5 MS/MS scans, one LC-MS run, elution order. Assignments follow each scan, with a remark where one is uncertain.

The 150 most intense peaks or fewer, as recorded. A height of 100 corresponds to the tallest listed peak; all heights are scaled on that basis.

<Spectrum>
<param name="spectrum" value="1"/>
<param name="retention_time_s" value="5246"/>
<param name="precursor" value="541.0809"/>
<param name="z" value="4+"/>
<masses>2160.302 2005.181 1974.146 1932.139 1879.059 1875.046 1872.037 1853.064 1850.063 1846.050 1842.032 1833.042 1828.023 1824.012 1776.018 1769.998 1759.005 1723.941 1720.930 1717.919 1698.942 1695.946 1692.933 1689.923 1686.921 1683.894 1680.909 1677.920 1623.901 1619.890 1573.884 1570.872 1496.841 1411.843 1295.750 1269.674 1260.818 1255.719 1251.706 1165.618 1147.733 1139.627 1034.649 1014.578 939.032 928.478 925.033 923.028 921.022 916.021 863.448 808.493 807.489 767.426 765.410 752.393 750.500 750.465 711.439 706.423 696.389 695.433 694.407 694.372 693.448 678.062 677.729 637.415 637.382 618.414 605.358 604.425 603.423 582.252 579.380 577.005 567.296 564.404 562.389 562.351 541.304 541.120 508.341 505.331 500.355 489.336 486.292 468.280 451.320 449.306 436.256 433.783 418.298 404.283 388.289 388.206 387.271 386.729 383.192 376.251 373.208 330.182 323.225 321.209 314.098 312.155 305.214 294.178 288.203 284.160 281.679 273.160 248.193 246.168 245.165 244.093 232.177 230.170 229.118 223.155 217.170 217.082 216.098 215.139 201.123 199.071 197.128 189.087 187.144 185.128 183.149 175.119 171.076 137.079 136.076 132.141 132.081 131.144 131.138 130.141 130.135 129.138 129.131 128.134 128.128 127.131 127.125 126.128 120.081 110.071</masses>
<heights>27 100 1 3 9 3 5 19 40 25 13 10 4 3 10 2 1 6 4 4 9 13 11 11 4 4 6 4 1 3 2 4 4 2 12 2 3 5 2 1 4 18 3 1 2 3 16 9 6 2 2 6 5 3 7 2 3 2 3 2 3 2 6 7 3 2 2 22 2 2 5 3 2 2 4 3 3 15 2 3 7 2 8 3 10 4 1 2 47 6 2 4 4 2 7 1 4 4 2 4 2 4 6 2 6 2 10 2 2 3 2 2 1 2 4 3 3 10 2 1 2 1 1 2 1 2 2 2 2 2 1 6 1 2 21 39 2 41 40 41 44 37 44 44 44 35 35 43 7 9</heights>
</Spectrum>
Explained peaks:
m/z 126.128: reporter
m/z 127.125: reporter
m/z 127.131: reporter
m/z 128.128: reporter
m/z 128.134: reporter
m/z 129.131: reporter
m/z 129.138: reporter
m/z 130.135: reporter
m/z 130.141: reporter
m/z 131.138: reporter
m/z 131.144: reporter
m/z 132.141: reporter
m/z 305.214: tag ion
m/z 433.783: b2²⁺
m/z 451.320: y1
m/z 508.341: y2
m/z 637.382: y3
m/z 706.423: b7²⁺
m/z 750.465: y4
m/z 1014.578: y6
m/z 1034.649: b4
m/z 1147.733: b5
m/z 1260.818: b6
m/z 1295.750: y9
m/z 1411.843: b7
First choice: (tmtpro)-K(tmtpro)EPALLELEGK(tmtpro) and a sodium ion in place of a proton (+21.982 Da), position not fixed by the fragments, possible

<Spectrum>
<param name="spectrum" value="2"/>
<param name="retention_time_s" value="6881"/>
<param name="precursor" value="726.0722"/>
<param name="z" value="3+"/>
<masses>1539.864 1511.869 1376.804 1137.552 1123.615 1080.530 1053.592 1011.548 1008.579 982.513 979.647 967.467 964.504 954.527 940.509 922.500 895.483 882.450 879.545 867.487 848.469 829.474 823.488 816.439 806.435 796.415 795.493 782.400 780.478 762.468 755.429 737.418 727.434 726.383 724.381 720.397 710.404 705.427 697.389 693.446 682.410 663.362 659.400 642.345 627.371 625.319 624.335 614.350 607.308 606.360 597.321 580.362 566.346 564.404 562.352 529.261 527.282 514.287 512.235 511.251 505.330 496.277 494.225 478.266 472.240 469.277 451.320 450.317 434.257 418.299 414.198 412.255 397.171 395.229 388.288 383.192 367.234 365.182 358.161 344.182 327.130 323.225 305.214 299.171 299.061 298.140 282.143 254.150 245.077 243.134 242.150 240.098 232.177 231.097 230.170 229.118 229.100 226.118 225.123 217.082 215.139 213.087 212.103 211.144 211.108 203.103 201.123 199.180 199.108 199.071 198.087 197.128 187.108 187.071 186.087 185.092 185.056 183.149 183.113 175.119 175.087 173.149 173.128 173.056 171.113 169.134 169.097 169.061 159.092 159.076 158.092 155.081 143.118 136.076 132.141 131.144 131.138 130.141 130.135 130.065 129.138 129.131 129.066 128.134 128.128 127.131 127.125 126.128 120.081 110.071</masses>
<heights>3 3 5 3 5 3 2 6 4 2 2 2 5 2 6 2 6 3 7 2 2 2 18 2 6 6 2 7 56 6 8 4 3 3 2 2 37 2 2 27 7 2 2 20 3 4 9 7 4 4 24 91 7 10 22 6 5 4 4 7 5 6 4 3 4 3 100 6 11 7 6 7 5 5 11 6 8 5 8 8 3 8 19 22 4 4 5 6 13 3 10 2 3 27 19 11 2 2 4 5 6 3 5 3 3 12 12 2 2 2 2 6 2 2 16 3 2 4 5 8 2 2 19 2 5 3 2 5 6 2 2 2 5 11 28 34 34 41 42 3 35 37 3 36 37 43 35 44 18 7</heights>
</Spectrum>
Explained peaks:
m/z 126.128: reporter
m/z 127.125: reporter
m/z 127.131: reporter
m/z 128.128: reporter
m/z 128.134: reporter
m/z 129.131: reporter
m/z 129.138: reporter
m/z 130.135: reporter
m/z 130.141: reporter
m/z 131.138: reporter
m/z 131.144: reporter
m/z 132.141: reporter
m/z 143.118: internal-GL-CO
m/z 158.092: internal-QG-CO
m/z 169.097: internal-VS-H2O
m/z 171.113: internal-GL
m/z 173.128: internal-SL-CO
m/z 183.113: internal-SL-H2O
m/z 186.087: internal-QG
m/z 187.108: internal-VS
m/z 201.123: internal-SL
m/z 203.103: a2
m/z 213.087: b2-H2O
m/z 215.139: internal-EL-CO
m/z 217.082: internal-DE-CO
m/z 225.123: internal-EL-H2O
m/z 229.118: internal-LD
m/z 231.097: b2
m/z 242.150: internal-LQ
m/z 243.134: internal-EL
m/z 245.077: internal-DE
m/z 299.171: internal-LQG
m/z 305.214: tag ion
m/z 344.182: b3
m/z 358.161: internal-LDE
m/z 412.255: internal-LQGL
m/z 414.198: internal-GQLD
m/z 451.320: y1
m/z 472.240: b4
m/z 511.251: b5-H2O
m/z 512.235: b5-NH3
m/z 529.261: b5
m/z 562.352: y2-H2O
m/z 580.362: y2
m/z 614.350: a6
m/z 624.335: b6-H2O
m/z 625.319: b6-NH3
m/z 642.345: b6
m/z 693.446: y3
m/z 720.397: precursor-NH3³⁺
m/z 727.434: a7
m/z 737.418: b7-H2O
m/z 755.429: b7
m/z 762.468: y4-H2O
m/z 780.478: y4
m/z 879.545: y5
m/z 922.500: b9-H2O
m/z 940.509: b9
m/z 1053.592: b10
m/z 1123.615: y7
First choice: TELQGLIGQLDEVSLEK(tmtpro), confident
Formula: C89[13C]7H163N21[15N]2O33; Precursor error: -0.5 ppm; Matched intensity: 70%; Protein: BAG family molecular chaperone regulator 5 (Bag5, Q8CI32); Order taken from the database: T1-E2, G8-Q9, D11-E12

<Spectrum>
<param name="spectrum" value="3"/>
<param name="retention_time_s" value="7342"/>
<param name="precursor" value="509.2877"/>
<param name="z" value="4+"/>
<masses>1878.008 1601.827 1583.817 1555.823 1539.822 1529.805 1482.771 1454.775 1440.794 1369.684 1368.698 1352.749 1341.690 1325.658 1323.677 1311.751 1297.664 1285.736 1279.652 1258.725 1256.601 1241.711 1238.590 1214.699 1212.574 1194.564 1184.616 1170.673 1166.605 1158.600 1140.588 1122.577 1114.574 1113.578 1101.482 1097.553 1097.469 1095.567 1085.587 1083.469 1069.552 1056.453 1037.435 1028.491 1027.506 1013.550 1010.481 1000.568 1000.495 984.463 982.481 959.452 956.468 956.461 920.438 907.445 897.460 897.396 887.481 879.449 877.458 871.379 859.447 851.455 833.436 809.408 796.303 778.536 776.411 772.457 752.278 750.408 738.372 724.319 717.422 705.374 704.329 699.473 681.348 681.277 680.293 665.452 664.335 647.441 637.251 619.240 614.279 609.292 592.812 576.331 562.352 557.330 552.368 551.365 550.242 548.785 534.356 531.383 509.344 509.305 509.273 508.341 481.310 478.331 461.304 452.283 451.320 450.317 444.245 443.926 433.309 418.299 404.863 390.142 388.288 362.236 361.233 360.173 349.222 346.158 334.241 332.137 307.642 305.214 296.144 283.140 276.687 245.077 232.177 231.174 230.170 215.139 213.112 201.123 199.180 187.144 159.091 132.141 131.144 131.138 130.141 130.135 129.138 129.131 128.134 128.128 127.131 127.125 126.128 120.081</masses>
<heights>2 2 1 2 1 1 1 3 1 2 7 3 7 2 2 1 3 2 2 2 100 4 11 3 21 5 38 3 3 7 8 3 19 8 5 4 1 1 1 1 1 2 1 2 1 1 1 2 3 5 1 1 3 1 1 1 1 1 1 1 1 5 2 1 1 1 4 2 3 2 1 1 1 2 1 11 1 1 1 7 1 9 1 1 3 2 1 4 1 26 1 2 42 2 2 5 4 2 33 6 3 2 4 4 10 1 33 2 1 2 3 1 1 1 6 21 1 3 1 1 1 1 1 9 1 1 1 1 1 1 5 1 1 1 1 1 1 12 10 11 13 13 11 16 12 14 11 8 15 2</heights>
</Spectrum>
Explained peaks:
m/z 126.128: reporter
m/z 127.125: reporter
m/z 127.131: reporter
m/z 128.128: reporter
m/z 128.134: reporter
m/z 129.131: reporter
m/z 129.138: reporter
m/z 130.135: reporter
m/z 130.141: reporter
m/z 131.138: reporter
m/z 131.144: reporter
m/z 132.141: reporter
m/z 187.144: internal-TI-CO
m/z 215.139: internal-TI
m/z 245.077: internal-DE
m/z 276.687: y2²⁺
m/z 305.214: tag ion
m/z 334.241: a1
m/z 362.236: b1
m/z 433.309: a2
m/z 451.320: y1
m/z 461.304: b2
m/z 534.356: y2-H2O
m/z 552.368: y2
m/z 576.331: b3
m/z 647.441: y3-H2O
m/z 665.452: y3
m/z 705.374: b4
m/z 776.411: b5
m/z 778.536: y4
m/z 859.447: b6-H2O
m/z 877.458: b6
m/z 1238.590: b9-H2O
m/z 1256.601: b9
m/z 1258.725: y8
m/z 1311.751: y9-H2O
m/z 1341.690: a10
m/z 1369.684: b10
m/z 1440.794: y10-H2O
m/z 1454.775: a11
m/z 1482.771: b11
m/z 1555.823: y11-H2O
m/z 1583.817: b12
First choice: (tmtpro)-GVDEATIIDILTK(tmtpro) with a calcium ion in place of two protons (+37.947 Da) (unlocalised), probable
Protein: Annexin A1 (Anxa1, P10107)

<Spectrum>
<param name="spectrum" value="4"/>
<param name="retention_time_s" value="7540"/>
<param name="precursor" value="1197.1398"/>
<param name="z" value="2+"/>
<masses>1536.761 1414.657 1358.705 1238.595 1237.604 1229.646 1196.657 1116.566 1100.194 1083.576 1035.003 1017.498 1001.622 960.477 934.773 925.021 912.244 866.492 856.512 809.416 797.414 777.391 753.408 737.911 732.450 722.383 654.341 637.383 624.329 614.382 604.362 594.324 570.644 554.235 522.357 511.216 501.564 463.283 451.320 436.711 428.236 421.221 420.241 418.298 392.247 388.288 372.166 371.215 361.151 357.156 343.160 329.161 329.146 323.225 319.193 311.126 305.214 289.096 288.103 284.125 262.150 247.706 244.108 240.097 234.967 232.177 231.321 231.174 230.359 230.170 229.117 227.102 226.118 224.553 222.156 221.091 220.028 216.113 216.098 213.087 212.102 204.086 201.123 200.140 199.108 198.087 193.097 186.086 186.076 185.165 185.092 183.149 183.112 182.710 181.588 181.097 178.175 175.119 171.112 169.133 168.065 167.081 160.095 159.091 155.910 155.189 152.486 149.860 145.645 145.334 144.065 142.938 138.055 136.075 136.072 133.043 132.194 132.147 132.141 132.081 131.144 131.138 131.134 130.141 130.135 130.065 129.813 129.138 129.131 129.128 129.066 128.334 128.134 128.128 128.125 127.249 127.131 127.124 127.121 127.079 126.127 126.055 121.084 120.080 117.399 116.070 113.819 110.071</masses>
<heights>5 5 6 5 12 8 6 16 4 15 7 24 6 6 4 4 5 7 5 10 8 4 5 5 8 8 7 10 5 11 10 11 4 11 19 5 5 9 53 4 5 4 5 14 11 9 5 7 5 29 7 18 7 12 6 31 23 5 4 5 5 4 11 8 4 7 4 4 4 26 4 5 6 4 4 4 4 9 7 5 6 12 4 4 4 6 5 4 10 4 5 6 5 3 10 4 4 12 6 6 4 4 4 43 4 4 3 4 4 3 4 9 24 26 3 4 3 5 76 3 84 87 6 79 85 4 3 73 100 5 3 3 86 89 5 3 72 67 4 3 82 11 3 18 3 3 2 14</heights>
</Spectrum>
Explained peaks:
m/z 126.127: reporter
m/z 127.121: reporter
m/z 127.124: reporter
m/z 127.131: reporter
m/z 128.125: reporter
m/z 128.128: reporter
m/z 128.134: reporter
m/z 129.128: reporter
m/z 129.131: reporter
m/z 129.138: reporter
m/z 130.135: reporter
m/z 130.141: reporter
m/z 131.134: reporter
m/z 131.138: reporter
m/z 131.144: reporter
m/z 132.141: reporter
m/z 132.147: reporter
m/z 136.075: immonium Y
m/z 159.091: immonium W
m/z 160.095: immonium W iso1
m/z 305.214: tag ion
m/z 392.247: b1
m/z 451.320: y1
m/z 463.283: b2
m/z 594.324: b3
m/z 614.382: y2
m/z 722.383: b4
m/z 809.416: b5
m/z 856.512: y4
m/z 1237.604: b9
m/z 1536.761: b11
First choice: (tmtpro)-SAMQSVVDDWIELYK(tmtpro) isolated at M+1, confident
Formula: C96[13C]14H172N20[15N]4O32S; Matched intensity: 60%; Protein: Cohesin subunit SA-1 (Stag1, Q9D3E6); Order taken from the database: V6-D9, W10-I11, E12-L13

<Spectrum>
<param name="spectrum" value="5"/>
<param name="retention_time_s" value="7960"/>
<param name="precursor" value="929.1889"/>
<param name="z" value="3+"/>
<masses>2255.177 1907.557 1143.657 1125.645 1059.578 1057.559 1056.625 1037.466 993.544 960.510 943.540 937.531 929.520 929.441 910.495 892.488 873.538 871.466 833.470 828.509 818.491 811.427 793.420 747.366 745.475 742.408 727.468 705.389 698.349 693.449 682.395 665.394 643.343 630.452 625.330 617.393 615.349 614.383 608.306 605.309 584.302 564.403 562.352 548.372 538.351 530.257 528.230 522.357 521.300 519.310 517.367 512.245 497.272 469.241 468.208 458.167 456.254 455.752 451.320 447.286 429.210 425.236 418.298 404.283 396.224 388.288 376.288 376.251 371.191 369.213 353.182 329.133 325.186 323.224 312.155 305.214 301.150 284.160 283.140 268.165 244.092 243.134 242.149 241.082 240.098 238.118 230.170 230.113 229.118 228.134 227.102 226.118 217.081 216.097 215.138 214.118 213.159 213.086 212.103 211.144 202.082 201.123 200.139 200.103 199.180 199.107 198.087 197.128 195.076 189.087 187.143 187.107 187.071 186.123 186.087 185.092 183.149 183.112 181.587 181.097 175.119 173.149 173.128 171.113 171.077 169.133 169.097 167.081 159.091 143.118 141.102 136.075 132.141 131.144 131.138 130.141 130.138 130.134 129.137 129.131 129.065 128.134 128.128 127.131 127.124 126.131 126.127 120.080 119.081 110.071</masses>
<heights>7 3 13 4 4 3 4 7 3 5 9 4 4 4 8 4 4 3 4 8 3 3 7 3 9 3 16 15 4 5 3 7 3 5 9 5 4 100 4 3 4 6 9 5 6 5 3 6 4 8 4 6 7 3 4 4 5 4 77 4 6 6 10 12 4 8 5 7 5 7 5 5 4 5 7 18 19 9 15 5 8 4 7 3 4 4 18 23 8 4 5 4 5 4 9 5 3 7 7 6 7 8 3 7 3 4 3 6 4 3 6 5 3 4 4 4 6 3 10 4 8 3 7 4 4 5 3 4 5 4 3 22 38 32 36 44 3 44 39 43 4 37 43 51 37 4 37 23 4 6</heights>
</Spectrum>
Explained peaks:
m/z 126.127: reporter
m/z 126.131: reporter
m/z 127.124: reporter
m/z 127.131: reporter
m/z 128.128: reporter
m/z 128.134: reporter
m/z 129.131: reporter
m/z 129.137: reporter
m/z 130.134: reporter
m/z 130.138: reporter
m/z 130.141: reporter
m/z 131.138: reporter
m/z 131.144: reporter
m/z 132.141: reporter
m/z 136.075: immonium Y
m/z 169.097: internal-VS-H2O
m/z 171.077: internal-ST-H2O
m/z 173.128: internal-LS-CO
m/z 183.112: internal-LS-H2O
m/z 186.123: internal-NV-CO
m/z 187.107: internal-VS
m/z 187.143: internal-TI-CO
m/z 189.087: internal-ST
m/z 197.128: internal-TI-H2O
m/z 200.103: internal-QA
m/z 201.123: internal-LS
m/z 202.082: internal-SN
m/z 212.103: b2-H2O
m/z 213.086: b2-NH3
m/z 213.159: internal-IV
m/z 214.118: internal-NV
m/z 215.138: internal-TI
m/z 217.081: internal-DT
m/z 229.118: internal-LD
m/z 230.113: b2
m/z 283.140: b3-H2O
m/z 301.150: b3
m/z 305.214: tag ion
m/z 429.210: b4
m/z 451.320: y1
m/z 512.245: b5-H2O
m/z 530.257: b5
m/z 614.383: y2
m/z 615.349: a6
m/z 625.330: b6-H2O
m/z 643.343: b6
m/z 727.468: y3
m/z 742.408: b7
m/z 811.427: b8-H2O
m/z 828.509: y4
m/z 910.495: b9-H2O
m/z 943.540: y5
m/z 1056.625: y6
m/z 1125.645: y7-H2O
m/z 1143.657: y7
First choice: TQAQTIVSVLSTLSNVSLDTIYK(tmtpro), confident
Formula: C117[13C]7H210N28[15N]2O41; Precursor error: +0.1 ppm; Matched intensity: 65%; Protein: Coiled-coil domain-containing protein 90B, mitochondrial (Ccdc90b, Q8C3X2); Order taken from the database: T1-Q2, S8-V16

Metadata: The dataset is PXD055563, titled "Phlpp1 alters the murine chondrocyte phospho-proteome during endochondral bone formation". The sample was sourced from Mus musculus. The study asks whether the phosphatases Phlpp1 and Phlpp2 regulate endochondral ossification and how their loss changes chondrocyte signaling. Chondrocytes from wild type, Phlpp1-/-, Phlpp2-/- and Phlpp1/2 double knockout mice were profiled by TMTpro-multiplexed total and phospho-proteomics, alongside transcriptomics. The enzyme used for digestion was trypsin. Acquisition was done on Orbitrap Fusion Lumos.